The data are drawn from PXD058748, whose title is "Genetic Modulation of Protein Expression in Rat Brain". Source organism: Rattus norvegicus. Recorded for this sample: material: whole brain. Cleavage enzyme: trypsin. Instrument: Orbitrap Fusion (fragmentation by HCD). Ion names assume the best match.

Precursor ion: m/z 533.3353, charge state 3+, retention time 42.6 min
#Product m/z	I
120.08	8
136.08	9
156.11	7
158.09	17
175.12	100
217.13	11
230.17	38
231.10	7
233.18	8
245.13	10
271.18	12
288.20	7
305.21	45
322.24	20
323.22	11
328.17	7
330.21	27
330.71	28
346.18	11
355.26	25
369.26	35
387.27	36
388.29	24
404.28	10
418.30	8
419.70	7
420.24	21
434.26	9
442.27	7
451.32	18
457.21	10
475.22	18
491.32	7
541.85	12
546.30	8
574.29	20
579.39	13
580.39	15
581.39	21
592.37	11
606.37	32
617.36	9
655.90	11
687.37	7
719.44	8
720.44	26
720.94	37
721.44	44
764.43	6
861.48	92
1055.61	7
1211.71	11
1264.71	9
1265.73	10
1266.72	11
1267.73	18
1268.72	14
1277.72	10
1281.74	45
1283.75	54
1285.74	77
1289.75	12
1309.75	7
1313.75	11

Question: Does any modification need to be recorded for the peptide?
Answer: Yes. Reportable: a TMTpro tag on the N-terminus and a TMTpro tag on K1.

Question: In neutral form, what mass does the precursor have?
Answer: It is 1596.984 Da, since (m/z − 1.00728) × 3 gives that value.

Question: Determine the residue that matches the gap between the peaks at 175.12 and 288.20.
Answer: The gap comes to 113.08. The residue that fits is leucine or isoleucine (L/I), residue mass 113.08.

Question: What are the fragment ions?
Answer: 175.12 [y1 +R] | 288.20 [y2 +I] | 387.27 [y3 +V] | 617.36 [y5 +TE] | 764.43 [y6 +F] | 861.48 [y7 +P] | 369.26 [b1++ +(+304.21)-K(+304.21)] | 491.32 [b3++ +PF] | 541.85 [b4++ +T] | 606.37 [b5++ +E] | 655.90 [b6++ +V] | 158.09 [y1-NH3] | 271.18 [y2-NH3] | 328.17 [PFT-H2O internal] | 346.18 [PFT internal] | 475.22 [PFTE internal] | 574.29 [PFTEV internal] | 687.37 [PFTEVI internal] | 120.08 [imm F] | 305.21 [whole tag]

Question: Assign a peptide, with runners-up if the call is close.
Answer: (+304.21)-K(+304.21)PFTEVIR (confident)

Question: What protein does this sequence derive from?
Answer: Alanine aminotransferase 1 (Gpt, P25409), residues 58 to 65 (not unique: other genes encoding it, 1).

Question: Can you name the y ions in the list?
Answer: y1, y2, y3, y5, y6 and y7.

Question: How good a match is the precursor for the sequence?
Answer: -0.5 ppm, based on a calculated m/z of 533.3356.

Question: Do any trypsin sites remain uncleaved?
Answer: No, none.